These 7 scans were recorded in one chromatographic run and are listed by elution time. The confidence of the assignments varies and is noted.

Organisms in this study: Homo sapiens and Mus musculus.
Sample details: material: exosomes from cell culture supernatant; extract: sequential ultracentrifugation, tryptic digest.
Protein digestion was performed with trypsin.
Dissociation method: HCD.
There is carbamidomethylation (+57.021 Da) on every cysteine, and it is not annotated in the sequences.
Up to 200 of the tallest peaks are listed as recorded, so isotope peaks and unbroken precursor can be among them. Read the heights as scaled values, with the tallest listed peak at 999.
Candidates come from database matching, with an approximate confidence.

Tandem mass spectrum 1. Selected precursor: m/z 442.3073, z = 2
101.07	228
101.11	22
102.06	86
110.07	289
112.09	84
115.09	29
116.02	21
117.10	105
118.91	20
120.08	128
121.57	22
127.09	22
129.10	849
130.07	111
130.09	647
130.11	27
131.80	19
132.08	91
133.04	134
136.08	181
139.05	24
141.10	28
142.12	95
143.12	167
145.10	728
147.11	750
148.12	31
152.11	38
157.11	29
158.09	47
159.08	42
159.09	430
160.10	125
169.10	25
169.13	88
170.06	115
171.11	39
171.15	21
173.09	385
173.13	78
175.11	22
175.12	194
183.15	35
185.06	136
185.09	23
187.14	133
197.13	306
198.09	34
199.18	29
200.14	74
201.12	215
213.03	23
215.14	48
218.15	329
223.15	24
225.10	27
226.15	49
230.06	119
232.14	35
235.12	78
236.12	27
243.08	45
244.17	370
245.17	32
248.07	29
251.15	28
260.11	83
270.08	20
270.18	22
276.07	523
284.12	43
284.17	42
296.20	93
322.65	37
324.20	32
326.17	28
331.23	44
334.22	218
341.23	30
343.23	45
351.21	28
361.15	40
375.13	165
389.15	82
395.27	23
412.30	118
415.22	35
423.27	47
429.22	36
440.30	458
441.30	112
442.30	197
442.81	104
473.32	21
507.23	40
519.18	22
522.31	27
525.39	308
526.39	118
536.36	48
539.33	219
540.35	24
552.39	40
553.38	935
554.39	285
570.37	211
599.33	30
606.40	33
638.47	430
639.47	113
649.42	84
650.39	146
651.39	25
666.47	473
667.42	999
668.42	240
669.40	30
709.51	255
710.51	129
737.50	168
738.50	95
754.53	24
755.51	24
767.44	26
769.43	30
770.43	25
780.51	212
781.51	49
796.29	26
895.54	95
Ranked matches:
#1 RALVILAK, probability 80%
Assignments:
b5	553.38
y1-H2O	129.10
y1	147.11
y1-NH3	130.09
b6	666.47
b4	440.30
a6	638.47
y2	218.15
a5	525.39
b5 isotope	554.39
a7	709.51
y2-NH3	201.12
p²⁺	442.30
b7	737.50
a7 isotope	710.51
a4	412.30
a5 isotope	526.39
a6 isotope	639.47
b4 isotope	441.30
p²⁺ isotope	442.81
b7 isotope	738.50
immonium R-NH3	112.09
y2-H2O	200.14
b5-NH3	536.36
b4-NH3	423.27
y3	331.23
b3-NH3	324.20
y1 isotope	148.12
b3	341.23
y1-H2O isotope	130.11
immonium K	101.11

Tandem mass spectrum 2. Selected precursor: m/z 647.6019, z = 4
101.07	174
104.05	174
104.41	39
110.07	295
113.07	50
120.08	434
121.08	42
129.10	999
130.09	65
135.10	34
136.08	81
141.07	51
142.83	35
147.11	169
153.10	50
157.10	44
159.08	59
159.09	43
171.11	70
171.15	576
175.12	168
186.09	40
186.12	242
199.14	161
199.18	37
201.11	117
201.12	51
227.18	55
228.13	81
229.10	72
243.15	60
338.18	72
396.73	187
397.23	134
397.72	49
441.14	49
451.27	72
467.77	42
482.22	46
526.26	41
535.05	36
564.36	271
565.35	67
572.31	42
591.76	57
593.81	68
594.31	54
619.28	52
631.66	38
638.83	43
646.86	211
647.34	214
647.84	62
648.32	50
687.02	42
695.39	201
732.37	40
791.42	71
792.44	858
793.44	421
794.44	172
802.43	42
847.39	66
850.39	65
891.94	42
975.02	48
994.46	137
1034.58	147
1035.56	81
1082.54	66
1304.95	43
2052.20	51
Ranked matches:
#1 VVQGKEPAHLM[Oxidation]SLFGGKPMIIYR, probability 90%
Assignments:
y6	792.44
a2	171.15
immonium F	120.08
y6 isotope	793.44
immonium H	110.07
y4	564.36
internal GK	186.12
y5	695.39
y6²⁺	396.73
immonium Q	101.07
immonium M	104.05
y1	175.12
b2	199.14
y9	1034.58
y6²⁺ isotope	397.23
internal PM-CO	201.11
internal VQ	228.13
immonium Y	136.08
internal PM	229.10
y2	338.18
y3	451.27
y4 isotope	565.35
internal GGK	243.15
internal II	227.18
internal SL	201.12
b12-NH3²⁺	638.83
immonium F isotope	121.08
internal QG	186.09
b18³⁺	631.66
internal II-CO	199.18

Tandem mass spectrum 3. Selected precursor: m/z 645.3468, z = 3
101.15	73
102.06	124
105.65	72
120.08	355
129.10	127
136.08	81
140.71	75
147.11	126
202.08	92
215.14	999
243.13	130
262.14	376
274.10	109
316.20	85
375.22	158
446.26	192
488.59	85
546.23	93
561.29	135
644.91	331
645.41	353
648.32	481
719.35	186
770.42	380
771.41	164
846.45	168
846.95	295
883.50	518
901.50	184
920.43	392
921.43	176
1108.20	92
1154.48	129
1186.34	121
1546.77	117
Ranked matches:
#1 EIFLRELISNASDALDK, probability 99%
Assignments:
a2	215.14
b7-H2O	883.50
y6	648.32
y9	920.43
b6-H2O	770.42
y2	262.14
immonium F	120.08
y15²⁺ isotope	846.95
y4	446.26
y7	719.35
b7	901.50
y9 isotope	921.43
y15²⁺	846.45
b6-H2O isotope	771.41
y3	375.22
y5	561.29
b2	243.13
y1-H2O	129.10
y1	147.11
a1	102.06
internal ASD	274.10
internal SN	202.08

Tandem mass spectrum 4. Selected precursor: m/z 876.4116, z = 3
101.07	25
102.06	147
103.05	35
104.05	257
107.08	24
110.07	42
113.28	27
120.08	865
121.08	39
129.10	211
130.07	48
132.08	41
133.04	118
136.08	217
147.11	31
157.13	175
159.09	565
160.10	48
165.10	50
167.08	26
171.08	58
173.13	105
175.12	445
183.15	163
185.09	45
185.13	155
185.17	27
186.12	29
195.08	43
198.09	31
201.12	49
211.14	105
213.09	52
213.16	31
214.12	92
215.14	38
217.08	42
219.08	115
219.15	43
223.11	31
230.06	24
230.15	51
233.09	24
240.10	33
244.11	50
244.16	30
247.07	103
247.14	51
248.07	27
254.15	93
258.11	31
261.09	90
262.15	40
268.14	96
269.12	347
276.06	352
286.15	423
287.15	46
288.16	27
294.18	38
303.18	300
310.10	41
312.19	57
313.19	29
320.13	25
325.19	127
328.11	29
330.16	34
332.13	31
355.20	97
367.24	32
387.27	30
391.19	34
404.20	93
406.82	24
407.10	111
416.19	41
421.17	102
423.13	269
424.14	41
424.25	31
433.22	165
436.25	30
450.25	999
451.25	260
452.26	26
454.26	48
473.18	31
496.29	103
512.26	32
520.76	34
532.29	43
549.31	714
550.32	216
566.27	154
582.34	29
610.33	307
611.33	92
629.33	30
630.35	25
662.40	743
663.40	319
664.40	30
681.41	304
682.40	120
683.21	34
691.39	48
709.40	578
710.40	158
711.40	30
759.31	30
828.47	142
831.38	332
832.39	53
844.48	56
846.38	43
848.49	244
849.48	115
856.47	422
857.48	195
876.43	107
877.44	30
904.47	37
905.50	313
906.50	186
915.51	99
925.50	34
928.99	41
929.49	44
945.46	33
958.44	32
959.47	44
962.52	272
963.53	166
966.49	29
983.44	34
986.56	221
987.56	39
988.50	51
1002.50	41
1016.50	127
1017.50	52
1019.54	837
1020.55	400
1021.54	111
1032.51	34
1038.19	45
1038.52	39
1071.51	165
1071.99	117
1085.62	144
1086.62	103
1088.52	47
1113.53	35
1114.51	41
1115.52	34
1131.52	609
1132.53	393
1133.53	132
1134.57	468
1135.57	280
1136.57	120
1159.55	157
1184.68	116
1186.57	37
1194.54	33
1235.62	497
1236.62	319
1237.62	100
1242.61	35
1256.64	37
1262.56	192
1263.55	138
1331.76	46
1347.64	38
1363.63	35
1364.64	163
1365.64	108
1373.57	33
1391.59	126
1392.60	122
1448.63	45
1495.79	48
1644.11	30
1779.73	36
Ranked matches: no reliable match

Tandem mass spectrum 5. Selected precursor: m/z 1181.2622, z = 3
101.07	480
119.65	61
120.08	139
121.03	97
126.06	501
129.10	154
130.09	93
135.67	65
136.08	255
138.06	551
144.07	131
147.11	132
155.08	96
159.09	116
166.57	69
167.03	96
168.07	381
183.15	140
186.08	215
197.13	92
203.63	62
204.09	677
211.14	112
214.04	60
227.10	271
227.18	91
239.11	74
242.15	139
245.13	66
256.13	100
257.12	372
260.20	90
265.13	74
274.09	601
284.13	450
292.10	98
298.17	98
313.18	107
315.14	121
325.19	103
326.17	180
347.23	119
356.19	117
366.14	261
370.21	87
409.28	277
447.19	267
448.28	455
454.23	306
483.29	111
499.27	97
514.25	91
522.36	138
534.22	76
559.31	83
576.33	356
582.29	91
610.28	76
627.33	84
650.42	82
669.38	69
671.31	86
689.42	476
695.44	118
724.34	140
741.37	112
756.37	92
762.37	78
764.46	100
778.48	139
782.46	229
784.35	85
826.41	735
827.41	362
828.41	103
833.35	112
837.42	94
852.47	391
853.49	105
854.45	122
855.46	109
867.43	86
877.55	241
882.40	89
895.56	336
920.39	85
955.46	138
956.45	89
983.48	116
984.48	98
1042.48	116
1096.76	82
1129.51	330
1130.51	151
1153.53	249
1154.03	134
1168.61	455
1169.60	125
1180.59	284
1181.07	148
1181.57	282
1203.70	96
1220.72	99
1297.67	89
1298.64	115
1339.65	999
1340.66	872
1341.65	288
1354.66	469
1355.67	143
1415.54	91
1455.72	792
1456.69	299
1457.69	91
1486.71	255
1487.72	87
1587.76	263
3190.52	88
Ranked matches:
#1 LLLQQVSLPEVPGEYSM[Oxidation]SVTGEGCVYLQTSLK, probability 85%
Assignments:
y13	1455.72
immonium Q	101.07
y6	689.42
y12	1354.66
y4	448.28
y10	1168.61
internal PGE	284.13
y7	852.47
y5	576.33
b8	895.56
internal PGEY	447.19
immonium Y	136.08
b8-H2O	877.55
b7	782.46
internal PEV	326.17
y1-H2O	129.10
y12 isotope	1355.67
y1	147.11
y3	347.23
b6	695.44
internal QQV	356.19
internal LLQQ	483.29
b7-H2O	764.46
b11	1220.72
internal SLP	298.17
b11-NH3	1203.70
y1-NH3	130.09
b2	227.18
y2	260.20
internal LQQ	370.21
y5-NH3	559.31
internal PGEYS	534.22

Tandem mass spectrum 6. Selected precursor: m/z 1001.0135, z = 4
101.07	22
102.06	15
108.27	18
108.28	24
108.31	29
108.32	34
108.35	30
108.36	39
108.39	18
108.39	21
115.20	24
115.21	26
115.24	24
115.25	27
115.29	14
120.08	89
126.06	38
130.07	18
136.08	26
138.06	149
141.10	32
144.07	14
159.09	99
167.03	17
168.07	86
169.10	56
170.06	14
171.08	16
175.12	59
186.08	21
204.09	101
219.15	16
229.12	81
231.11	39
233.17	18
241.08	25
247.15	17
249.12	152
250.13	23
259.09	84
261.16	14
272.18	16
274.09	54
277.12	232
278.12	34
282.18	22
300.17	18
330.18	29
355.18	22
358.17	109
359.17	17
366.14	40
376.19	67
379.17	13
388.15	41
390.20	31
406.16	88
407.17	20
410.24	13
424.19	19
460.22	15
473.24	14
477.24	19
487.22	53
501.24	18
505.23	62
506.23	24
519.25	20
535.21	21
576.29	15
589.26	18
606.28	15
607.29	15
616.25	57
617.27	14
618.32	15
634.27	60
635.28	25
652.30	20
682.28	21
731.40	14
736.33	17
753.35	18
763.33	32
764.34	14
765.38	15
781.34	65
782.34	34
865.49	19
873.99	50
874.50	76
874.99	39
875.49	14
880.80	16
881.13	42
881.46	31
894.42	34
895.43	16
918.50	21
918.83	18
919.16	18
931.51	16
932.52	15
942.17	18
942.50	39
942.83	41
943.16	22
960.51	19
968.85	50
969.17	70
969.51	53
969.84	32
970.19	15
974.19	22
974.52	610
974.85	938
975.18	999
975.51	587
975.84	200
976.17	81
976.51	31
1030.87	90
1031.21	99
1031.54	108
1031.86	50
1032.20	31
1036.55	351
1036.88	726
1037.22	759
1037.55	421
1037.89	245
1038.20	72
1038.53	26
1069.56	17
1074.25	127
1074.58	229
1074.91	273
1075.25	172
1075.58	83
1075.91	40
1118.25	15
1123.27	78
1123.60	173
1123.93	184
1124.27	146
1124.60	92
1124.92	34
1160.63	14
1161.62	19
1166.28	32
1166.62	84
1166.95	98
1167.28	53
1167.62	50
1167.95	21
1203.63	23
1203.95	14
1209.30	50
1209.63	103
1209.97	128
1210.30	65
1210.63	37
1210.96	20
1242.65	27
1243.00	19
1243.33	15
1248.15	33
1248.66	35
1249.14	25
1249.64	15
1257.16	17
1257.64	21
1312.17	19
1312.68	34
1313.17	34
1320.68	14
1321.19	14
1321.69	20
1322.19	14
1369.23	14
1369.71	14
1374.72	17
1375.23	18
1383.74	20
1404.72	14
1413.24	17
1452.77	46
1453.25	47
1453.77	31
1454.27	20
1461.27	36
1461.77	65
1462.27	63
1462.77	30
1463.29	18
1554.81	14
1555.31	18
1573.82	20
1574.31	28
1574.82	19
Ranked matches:
#1 EFVEEFIWPAIQSSALYEDRYLLGTSLARPCIAR, probability 90%
Assignments:
y26³⁺ 2nd isotope	975.18
y26³⁺ isotope	974.85
y27³⁺ 2nd isotope	1037.22
y27³⁺ isotope	1036.88
y26³⁺	974.52
y26³⁺ 3rd isotope	975.51
y27³⁺ 3rd isotope	1037.55
y27³⁺	1036.55
y28³⁺ 2nd isotope	1074.91
b2	277.12
y28³⁺ isotope	1074.58
y29³⁺ 2nd isotope	1123.93
y29³⁺ isotope	1123.60
y28³⁺ 3rd isotope	1075.25
a2	249.12
y29³⁺ 3rd isotope	1124.27
y31³⁺ 2nd isotope	1209.97
y28³⁺	1074.25
b3-H2O	358.17
y31³⁺ isotope	1209.63
immonium W	159.09
y30³⁺ 2nd isotope	1166.95
immonium F	120.08
internal EEF	406.16
internal EE	259.09
y30³⁺ isotope	1166.62
internal VE	229.12
y29³⁺	1123.27
y15²⁺ isotope	874.50
b3	376.19
y31³⁺ 3rd isotope	1210.30
y26²⁺ isotope	1461.77
b6	781.34
y26²⁺ 2nd isotope	1462.27
b4	505.23
b5	634.27
y1	175.12
b5-H2O	616.25
internal PA	169.10
b4-H2O	487.22
y30³⁺ 3rd isotope	1167.28
y15²⁺	873.99
y31³⁺	1209.30
y26-NH3²⁺	1452.77
y23³⁺ isotope	881.13
internal EEF-H2O	388.15
y15²⁺ 2nd isotope	874.99
y25³⁺ isotope	942.50
y26²⁺	1461.27
y22-NH3²⁺ isotope	1248.66
y23-NH3²⁺ 2nd isotope	1313.17
y23-NH3²⁺ isotope	1312.68
b2 isotope	278.12
b6 isotope	782.34
b7	894.42
y22-NH3²⁺	1248.15
internal PA-CO	141.10
y30³⁺	1166.28
b6-H2O	763.33
y23³⁺ 2nd isotope	881.46
internal EFI	390.20
y26²⁺ 3rd isotope	1462.77
immonium Y	136.08
b5 isotope	635.28
internal EE-H2O	241.08
b4 isotope	506.23
a2 isotope	250.13
internal WPA	355.18
internal PAI	282.18
immonium Q	101.07
y24³⁺	918.50
y14-NH3	1573.82
internal EEF isotope	407.17
y23²⁺ 2nd isotope	1321.69
y23-NH3²⁺	1312.17
a4	477.24
b30³⁺	1161.62
y15-NH3²⁺	865.49
y14-NH3 isotope	1574.82
y25³⁺	942.17
internal IW	300.17
y24³⁺ isotope	918.83
internal FI-CO	233.17
y24³⁺ 2nd isotope	919.16
b3-H2O isotope	359.17
internal FV	247.15
b7 isotope	895.43
internal FV-CO	219.15
y23³⁺	880.80
y16²⁺	931.51
internal IW-CO	272.18
a1	102.06
a5	606.28
internal FI	261.16
y23²⁺ 3rd isotope	1322.19
y23²⁺ isotope	1321.19
y23²⁺	1320.68
y15²⁺ 3rd isotope	875.49
y20-H2O²⁺	1160.63
internal PAIQ	410.24

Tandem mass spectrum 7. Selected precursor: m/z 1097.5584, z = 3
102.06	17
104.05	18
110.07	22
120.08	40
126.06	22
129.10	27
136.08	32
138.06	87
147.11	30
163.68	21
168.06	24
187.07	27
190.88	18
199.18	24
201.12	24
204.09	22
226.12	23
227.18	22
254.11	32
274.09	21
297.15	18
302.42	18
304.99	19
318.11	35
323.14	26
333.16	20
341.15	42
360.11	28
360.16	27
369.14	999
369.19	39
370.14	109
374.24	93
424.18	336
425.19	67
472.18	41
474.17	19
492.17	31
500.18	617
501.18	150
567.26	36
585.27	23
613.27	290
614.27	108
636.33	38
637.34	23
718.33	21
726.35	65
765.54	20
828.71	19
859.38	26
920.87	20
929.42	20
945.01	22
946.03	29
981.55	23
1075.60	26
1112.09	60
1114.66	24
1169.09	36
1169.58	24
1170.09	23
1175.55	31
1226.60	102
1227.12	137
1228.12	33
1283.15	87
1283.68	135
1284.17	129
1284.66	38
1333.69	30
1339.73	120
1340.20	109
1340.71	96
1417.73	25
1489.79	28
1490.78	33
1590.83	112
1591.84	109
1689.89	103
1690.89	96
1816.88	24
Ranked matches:
#1 [Gln->pyro-Glu]-QAADMILLDDNFASIVTGVEEGRLIFDNLK, probability 90%
Assignments:
b4	369.14
b5	500.18
b6	613.27
b5 isotope	501.18
y24²⁺	1339.73
y14	1590.83
b4 isotope	370.14
y14 isotope	1591.84
b6 isotope	614.27
y15	1689.89
y22²⁺	1226.60
y15 isotope	1690.89
y3	374.24
y23²⁺	1283.15
b7	726.35
a4	341.15
a5	472.18
immonium F	120.08
y5	636.33
y21²⁺	1169.09
internal ADM	318.11
y13 isotope	1490.78
b3	254.11
internal DDNF	492.17
y11	1333.69
y1	147.11
y13	1489.79
y1-H2O	129.10
internal AD	187.07
internal DMI	360.16
internal SI	201.12
a6	585.27
a3	226.12
internal IL	227.18
internal NFA	333.16
immonium M	104.05
immonium E	102.06